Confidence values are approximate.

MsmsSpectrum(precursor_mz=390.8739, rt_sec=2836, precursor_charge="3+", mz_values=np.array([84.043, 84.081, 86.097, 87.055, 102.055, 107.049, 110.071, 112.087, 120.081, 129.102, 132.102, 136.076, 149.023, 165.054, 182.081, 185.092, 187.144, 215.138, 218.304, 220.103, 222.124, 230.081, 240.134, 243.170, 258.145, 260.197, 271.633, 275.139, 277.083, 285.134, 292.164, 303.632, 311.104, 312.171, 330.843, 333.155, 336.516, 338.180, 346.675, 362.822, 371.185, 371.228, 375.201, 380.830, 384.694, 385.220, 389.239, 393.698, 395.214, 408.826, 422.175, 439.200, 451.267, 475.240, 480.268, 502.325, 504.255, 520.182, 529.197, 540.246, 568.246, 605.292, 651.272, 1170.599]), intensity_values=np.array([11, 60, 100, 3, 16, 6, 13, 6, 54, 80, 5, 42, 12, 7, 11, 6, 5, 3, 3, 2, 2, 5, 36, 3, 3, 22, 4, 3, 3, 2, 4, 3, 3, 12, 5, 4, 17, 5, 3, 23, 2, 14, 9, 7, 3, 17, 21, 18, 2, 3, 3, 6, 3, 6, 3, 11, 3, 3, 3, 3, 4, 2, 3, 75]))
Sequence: KYM(ox)ETIEKL [99%]
Modified residues: oxidation on M3; Elemental formula: C52H87N11O17S; Theoretical neutral mass: 1169.6002 Da; Taxon: Homo sapiens; Neutral mass: 1169.600 Da; Order not fixed by the main ion series: K1-Y2
Fragment matches: 86.097 is immonium L/I, 1170.599 is p, 84.081 is immonium K-NH3, 136.076 is immonium Y, 260.197 is y_2, 389.239 is y_3, 102.055 is immonium E, 371.228 is y_3-H2O, 84.043 is immonium E-H2O, 502.325 is y_4, 375.201 is b_3-CH4SO, 439.200 is b_3, 132.102 is y_1, 568.246 is b_4, 292.164 is b_2, 651.272 is b_5-H2O, 275.139 is b_2-NH3, 540.246 is a_4, 422.175 is b_3-NH3, 243.170 is y_2-NH3, 605.292 is b_5-CH4SO, 220.103 is b_3²⁺

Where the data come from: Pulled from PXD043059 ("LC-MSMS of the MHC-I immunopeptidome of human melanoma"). Source organism: Homo sapiens. Conditions of this sample: extract: MHC class I immunoprecipitated peptides. Was there a digestion step? No, the peptides were measured without protease treatment. Spectra were acquired on orbitrap.